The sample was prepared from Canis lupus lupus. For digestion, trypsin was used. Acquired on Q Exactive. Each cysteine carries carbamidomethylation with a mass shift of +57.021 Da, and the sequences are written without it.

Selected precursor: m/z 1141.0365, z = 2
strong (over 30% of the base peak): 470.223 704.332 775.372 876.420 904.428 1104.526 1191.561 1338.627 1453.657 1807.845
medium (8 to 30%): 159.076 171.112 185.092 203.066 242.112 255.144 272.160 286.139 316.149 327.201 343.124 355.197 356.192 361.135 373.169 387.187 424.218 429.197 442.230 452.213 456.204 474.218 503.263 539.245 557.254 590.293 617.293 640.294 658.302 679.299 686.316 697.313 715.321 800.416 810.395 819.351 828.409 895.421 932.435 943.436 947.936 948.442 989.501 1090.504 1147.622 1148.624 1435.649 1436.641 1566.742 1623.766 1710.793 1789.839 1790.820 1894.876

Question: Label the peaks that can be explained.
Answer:
| m/z | ion |
|---|---|
| 159.076 | b(2) |
| 171.112 | internal-GL |
| 185.092 | internal-SP |
| 203.066 | internal-DS |
| 242.112 | internal-PSG |
| 255.144 | y(2) |
| 272.160 | b(3) |
| 286.139 | internal-GLD |
| 316.149 | internal-LDS |
| 355.197 | internal-PSGI |
| 356.192 | y(3) |
| 373.169 | internal-GLDS |
| 387.187 | b(4) |
| 456.204 | b(5)-H2O |
| 470.223 | internal-PSGID |
| 474.218 | b(5) |
| 503.263 | y(4) |
| 590.293 | y(5) |
| 617.293 | internal-PSGIDF |
| 640.294 | b(7)-H2O |
| 658.302 | b(7) |
| 697.313 | b(8)-H2O |
| 704.332 | y(6) |
| 715.321 | b(8) |
| 775.372 | y(7) |
| 800.416 | a(9) |
| 810.395 | b(9)-H2O |
| 828.409 | b(9) |
| 876.420 | y(8) |
| 895.421 | y(17)-H2O++ |
| 904.428 | y(17)++ |
| 943.436 | b(10) |
| 947.936 | y(18)++ |
| 948.442 | y(18)++ iso1 |
| 989.501 | y(9) |
| 1090.504 | b(11) |
| 1104.526 | y(10) |
| 1191.561 | y(11) |
| 1338.627 | y(12) |
| 1435.649 | y(13)-H2O |
| 1436.641 | y(13)-NH3 |
| 1453.657 | y(13) |
| 1566.742 | y(14) |
| 1623.766 | y(15) |
| 1710.793 | y(16) |
| 1789.839 | y(17)-H2O |
| 1790.820 | y(17)-NH3 |
| 1807.845 | y(17) |
| 1894.876 | y(18) |

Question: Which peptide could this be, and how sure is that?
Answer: TGLDSPSGIDFSDITANSFTVH
Posterior probability: 99%

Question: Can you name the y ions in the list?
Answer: y2, y3, y4, y5, y6, y7, y8, y9, y10, y11, y12, y13, y14, y15, y16, y17 and y18.